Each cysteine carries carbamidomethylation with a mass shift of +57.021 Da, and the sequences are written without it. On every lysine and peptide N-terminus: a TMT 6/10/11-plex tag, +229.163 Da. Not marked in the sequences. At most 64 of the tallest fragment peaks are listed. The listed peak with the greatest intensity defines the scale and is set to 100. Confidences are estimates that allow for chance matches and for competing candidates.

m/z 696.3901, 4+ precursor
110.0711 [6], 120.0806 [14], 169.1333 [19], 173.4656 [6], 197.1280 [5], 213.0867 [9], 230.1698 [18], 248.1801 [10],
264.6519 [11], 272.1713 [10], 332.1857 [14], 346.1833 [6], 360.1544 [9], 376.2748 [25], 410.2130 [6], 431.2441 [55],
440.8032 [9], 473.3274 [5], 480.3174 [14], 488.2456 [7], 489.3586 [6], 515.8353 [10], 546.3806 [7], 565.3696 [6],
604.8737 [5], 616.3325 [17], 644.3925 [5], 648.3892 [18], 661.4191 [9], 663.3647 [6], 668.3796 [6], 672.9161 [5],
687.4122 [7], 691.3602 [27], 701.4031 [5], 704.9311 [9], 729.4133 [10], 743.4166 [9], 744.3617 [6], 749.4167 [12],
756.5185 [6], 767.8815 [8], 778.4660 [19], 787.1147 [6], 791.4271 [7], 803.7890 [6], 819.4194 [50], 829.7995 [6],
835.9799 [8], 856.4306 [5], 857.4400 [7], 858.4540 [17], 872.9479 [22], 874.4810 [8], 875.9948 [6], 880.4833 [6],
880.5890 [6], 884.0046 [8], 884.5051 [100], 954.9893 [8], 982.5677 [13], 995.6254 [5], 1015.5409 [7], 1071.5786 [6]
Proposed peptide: SNPYQPVPDFLSNVDKFK (prob. 0.99)
Precursor mass error: +0.1 ppm | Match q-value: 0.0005 | Organism: Chaetomium thermophilum
Assignments: imm. F = 120.0806; internal PV-CO = 169.1333; internal PV = 197.1280; internal PD = 213.0867; cleaved tag = 230.1698; internal PDF = 360.1544; y1+ = 376.2748; b2+ = 431.2441; y3++ = 440.8032; y6++ = 604.8737; y7++ = 648.3892; a4+ = 663.3647; b4+ = 691.3602; y8++ = 704.9311; y9++ = 778.4660; a5+ = 791.4271; b5+ = 819.4194; y10++ = 835.9799; y11-NH3++ = 875.9948; y11++ = 884.5051; y13++ = 982.5677; y4+ = 995.6254; b7+ = 1015.5409

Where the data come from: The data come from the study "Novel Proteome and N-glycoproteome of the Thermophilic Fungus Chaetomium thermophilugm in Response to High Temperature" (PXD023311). The sample material stems from Thermochaetoides thermophila. Conditions of this sample: strain: CGMCC 3.17990; material: mycelium; medium: CCM medium; time: 3 days growth; temperature: 30, 50 and 55 °C mixed in one TMT set; fraction: 16. Protease used: trypsin. Spectra were acquired by HCD fragmentation; the instrument was Q Exactive Plus.